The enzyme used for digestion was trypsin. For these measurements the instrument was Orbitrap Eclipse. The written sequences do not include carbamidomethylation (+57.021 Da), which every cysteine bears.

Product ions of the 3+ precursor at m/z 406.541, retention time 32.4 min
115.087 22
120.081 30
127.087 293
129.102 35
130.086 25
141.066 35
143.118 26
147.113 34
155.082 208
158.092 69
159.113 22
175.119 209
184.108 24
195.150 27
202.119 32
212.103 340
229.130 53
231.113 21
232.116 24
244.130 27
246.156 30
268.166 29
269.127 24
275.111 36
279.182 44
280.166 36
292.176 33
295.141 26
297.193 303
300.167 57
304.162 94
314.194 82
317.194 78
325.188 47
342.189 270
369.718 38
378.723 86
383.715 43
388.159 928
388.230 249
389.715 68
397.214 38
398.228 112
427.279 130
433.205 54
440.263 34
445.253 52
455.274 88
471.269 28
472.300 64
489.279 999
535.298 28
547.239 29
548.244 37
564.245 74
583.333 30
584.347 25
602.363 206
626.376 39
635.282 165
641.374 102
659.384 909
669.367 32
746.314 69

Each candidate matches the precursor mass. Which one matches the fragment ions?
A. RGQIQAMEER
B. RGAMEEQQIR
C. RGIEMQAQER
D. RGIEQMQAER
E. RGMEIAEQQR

It's A: RGQIQAMEER. Matched b and y ion counts: 8 for A, 1 for B, 2 for C, 2 for D and 1 for E.

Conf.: very strong, 99%
Fragment matches:
175.12: y1
304.16: y2
433.21: y3
564.25: y4
635.28: y5
342.19: b3
455.27: b4
583.33: b5
158.09: y1-NH3
746.31: y6-NH3
314.19: a3
427.28: a4
Likely interfering peptide: GPGLTAAAR (2+), giving b2 155.08, b3 212.10, y2 246.16, y3 317.19, b4 325.19, y4 388.23, y5 489.28, y6 602.36, y7 659.38